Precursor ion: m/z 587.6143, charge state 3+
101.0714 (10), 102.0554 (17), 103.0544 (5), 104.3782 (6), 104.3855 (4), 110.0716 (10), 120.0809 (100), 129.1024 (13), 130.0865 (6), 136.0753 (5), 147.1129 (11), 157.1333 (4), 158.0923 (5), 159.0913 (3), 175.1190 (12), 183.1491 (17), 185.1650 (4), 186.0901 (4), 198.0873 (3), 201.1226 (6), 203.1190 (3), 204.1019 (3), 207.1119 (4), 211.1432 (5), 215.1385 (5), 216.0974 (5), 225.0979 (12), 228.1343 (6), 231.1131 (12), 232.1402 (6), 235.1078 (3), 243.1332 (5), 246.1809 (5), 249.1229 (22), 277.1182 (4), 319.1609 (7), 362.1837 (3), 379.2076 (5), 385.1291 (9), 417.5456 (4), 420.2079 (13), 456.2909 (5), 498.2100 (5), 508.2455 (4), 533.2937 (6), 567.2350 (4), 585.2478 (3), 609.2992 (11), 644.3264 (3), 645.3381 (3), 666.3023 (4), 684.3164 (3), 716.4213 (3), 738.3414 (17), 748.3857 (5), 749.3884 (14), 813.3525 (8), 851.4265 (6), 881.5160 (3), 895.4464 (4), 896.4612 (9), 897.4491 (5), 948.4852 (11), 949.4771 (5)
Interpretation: SHC[Carbamidomethyl]LSVEPLETEFGR
Conf.: 0.99
PTMs: carbamidomethylation on C3 | Calculated mass: 1759.8199 Da | Error: +0.6 ppm | Bonds covered: 13 of 14 | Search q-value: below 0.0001 | Precursor neutral mass: 1759.821 Da
Assignments: 102.0554: immonium E | 110.0716: immonium H | 120.0809: immonium F | 158.0923: y1-17 | 175.1190: y1 | 183.1491: int PL-28 | 201.1226: int LS | 211.1432: int PL | 215.1385: int LE-28 | 225.0979: b2 | 232.1402: y2 | 243.1332: int LE | 362.1837: y3-17 | 379.2076: y3 | 385.1291: b3 | 498.2100: b4 | 508.2455: y4 | 567.2350: b5-18 | 585.2478: b5 | 609.2992: y5 | 666.3023: b6-18 | 684.3164: b6 | 738.3414: y6 | 813.3525: b7 | 851.4265: y7 | 948.4852: y8
Apparently also in the isolation window: EFFSQLTGDK (2+, m/z 586.28): 147.1129: y1 | 277.1182: b2 | 319.1609: y3 | 420.2079: y4 | 533.2937: y5 | 748.3857: y7 | 895.4464: y8

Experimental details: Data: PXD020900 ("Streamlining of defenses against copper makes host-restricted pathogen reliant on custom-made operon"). Biological source: Bordetella bronchiseptica. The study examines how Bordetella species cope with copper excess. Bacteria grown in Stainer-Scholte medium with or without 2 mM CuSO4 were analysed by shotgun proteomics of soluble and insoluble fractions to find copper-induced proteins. Recorded for this sample: material: cells; medium: Stainer-Scholte medium. Cleavage enzyme: trypsin. Acquisition was done on Q Exactive.